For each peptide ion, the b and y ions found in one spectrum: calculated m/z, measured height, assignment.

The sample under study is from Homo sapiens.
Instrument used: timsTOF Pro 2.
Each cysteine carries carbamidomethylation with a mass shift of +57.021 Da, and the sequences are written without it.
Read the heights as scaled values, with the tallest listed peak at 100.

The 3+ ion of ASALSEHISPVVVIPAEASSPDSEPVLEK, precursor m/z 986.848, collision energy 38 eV
389.2395   33 (y3+), 488.3079   30 (y4+), 585.3607   33 (y5+), 596.3220   100 (b12++), 645.8563   45 (b13++), 702.3983   74 (b14++), 778.3779   52 (y15++), 801.4352   57 (y7+)
834.9200   49 (y16++), 850.9645   35 (b17++), 886.4831   56 (b18++), 896.4472   35 (b9+), 929.9991   33 (b19++), 993.5000   71 (b10+), 1013.5150   33 (y9+), 1100.5470   16 (y10+)
1187.5790   35 (y11+), 1187.5923   26 (b24++), 1191.6368   16 (b12+), 1258.6161   15 (y12+), 1290.7052   16 (b13+), 1342.1949   37 (b27++), 1403.7893   39 (b14+), 1555.7487   24 (y15+)

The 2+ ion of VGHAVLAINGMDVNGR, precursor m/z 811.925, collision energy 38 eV
294.1561   100 (b3+), 365.1932   77 (b4+), 445.2518   75 (y4+), 464.2616   58 (b5+), 577.3456   65 (b6+), 648.3828   91 (b7+), 761.4669   85 (b8+), 862.3836   74 (y8+)
875.5098   85 (b9+), 932.5312   83 (b10+), 975.4677   33 (y9+), 1046.5048   38 (y10+), 1159.5889   45 (y11+), 1258.6572   51 (y12+), 1329.6943   51 (y13+)

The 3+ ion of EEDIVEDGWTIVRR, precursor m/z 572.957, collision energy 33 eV
374.1194   48 (b3+), 444.2641   49 (y7++), 501.7776   100 (y8++), 543.3726   26 (y4+), 566.2989   67 (y9++), 615.8331   30 (y10++), 644.4202   49 (y5+), 672.3751   65 (y11++)
729.8886   65 (y12++), 887.5210   26 (y7+), 1131.5906   71 (y9+)

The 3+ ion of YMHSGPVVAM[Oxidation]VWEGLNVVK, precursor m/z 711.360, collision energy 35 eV
246.1812   19 (y2+), 345.2496   30 (y3+), 432.1700   26 (b3+), 459.2926   31 (y4+), 471.7287   100 (b9++), 519.2020   16 (b4+), 545.2465   48 (b10++), 572.3766   48 (y5+)
576.2235   44 (b5+), 594.7806   76 (b11++), 629.3981   74 (y6+), 758.4407   18 (y7+), 772.3447   55 (b7+), 871.4131   51 (b8+), 942.4502   7 (b9+), 943.9500   30 (b17++)
944.5200   56 (y8+), 993.4843   14 (b18++), 1043.5884   52 (y9+), 1089.4856   46 (b10+), 1188.5540   18 (b11+), 1190.6238   27 (y10+), 1360.7294   23 (y12+)

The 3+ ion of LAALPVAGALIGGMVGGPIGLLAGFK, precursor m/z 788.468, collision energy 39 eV
486.7975   100 (y10++), 693.4294   67 (b8+), 705.4294   49 (y7+), 915.5662   67 (y9+), 972.5877   74 (y10+), 1029.6091   61 (y11+)

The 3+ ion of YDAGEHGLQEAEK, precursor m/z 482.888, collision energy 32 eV
276.1554   58 (y2+), 279.0975   74 (b2+), 347.1925   17 (y3+), 456.2327   39 (y8++), 476.2351   50 (y4+), 549.2647   100 (y10++), 584.7833   66 (y11++), 604.2937   56 (y5+)
774.3992   43 (y7+), 911.4581   37 (y8+)